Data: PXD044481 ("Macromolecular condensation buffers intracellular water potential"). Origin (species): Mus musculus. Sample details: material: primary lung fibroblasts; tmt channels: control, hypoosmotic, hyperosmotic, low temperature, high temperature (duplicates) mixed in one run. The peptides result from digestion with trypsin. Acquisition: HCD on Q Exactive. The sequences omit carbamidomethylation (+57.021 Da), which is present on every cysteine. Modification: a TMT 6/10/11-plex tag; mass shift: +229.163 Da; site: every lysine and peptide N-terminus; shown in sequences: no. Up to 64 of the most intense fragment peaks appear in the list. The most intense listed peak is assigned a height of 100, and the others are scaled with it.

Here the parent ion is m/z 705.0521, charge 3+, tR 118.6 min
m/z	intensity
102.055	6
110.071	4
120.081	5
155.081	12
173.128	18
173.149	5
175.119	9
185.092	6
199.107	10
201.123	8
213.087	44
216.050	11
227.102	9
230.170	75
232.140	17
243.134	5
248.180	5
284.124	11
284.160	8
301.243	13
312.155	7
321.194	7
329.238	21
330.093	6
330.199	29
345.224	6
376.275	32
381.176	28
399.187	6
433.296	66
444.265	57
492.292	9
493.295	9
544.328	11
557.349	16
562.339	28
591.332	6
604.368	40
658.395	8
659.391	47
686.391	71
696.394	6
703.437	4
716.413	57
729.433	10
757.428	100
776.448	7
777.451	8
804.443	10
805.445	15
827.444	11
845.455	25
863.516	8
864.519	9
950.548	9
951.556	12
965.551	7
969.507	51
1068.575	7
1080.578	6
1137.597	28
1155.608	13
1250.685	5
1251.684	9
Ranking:
  VDIEAPDVSIEGPEGK | very high
Molecular formula: C87[13C]8H155N19[15N]2O32
Calculated mass: 2112.1356 Da
Precursor error: -0.5 ppm
Intensity explained: 77%
Explained peaks: 102.055 = Imm-E, 155.081 = GP internal, 173.128 = SI-CO internal, 185.092 = PD-CO internal, 199.107 = PE-CO internal, 201.123 = SI internal, 213.087 = PD internal, 227.102 = PE internal, 230.170 = whole tag, 243.134 = IE internal, 284.124 = APD internal, 301.243 = a1, 312.155 = PDV internal, 321.194 = y4-H2O^2, 329.238 = b1, 330.199 = y4^2, 376.275 = y1, 399.187 = PDVS internal, 433.296 = y2, 444.265 = b2, 544.328 = y3-H2O, 557.349 = b3, 562.339 = y3, 658.395 = a4, 659.391 = y4, 686.391 = b4, 716.413 = y5, 729.433 = a5, 757.428 = b5, 827.444 = y6-H2O, 845.455 = y6, 969.507 = b7, 1068.575 = b8, 1137.597 = b9-H2O, 1155.608 = b9, 1250.685 = b10-H2O
Apparently also in the isolation window: VDFNVPMK, charge 2, m/z 704.41; its peaks: 591.332 = b3, 604.368 = y3, 703.437 = y4, 804.443 = b5